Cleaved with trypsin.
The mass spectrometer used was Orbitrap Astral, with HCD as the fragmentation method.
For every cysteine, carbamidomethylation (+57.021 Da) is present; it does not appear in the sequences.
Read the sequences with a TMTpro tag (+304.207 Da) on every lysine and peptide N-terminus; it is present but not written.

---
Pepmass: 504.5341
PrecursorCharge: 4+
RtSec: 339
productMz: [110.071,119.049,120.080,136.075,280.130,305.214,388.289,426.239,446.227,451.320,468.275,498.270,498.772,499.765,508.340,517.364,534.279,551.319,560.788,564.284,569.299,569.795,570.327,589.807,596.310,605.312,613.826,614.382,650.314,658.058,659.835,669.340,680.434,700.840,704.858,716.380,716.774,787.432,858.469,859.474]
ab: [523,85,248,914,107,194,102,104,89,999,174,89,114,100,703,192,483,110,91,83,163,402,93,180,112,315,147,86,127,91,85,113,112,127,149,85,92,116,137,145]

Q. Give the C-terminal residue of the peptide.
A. Lysine, i.e. K.

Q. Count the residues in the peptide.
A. Residues: 13.

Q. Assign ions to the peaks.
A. 451.32 is y1, 508.34 is y2, 426.24 is b4^2, 534.28 is b6^2, 569.80 is b7^2, 605.31 is b8^2, 669.34 is b9^2, 704.86 is b10^2, 716.38 is y11-NH3^2, 560.79 is b7-H2O^2, 596.31 is b8-H2O^2, 110.07 is imm H, 120.08 is imm F, 136.08 is imm Y, 305.21 is intact tag

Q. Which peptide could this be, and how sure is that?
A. VYFHTDAAQAVGK [very strong]

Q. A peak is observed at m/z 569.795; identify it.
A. At m/z 569.795: b7^2, corresponding to the first 7 residues (VYFHTDA), charge 2+.

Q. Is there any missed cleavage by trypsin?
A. No, none.

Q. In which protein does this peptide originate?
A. Cysteine desulfurase (NFS1, Q9Y697), residues 227 to 239.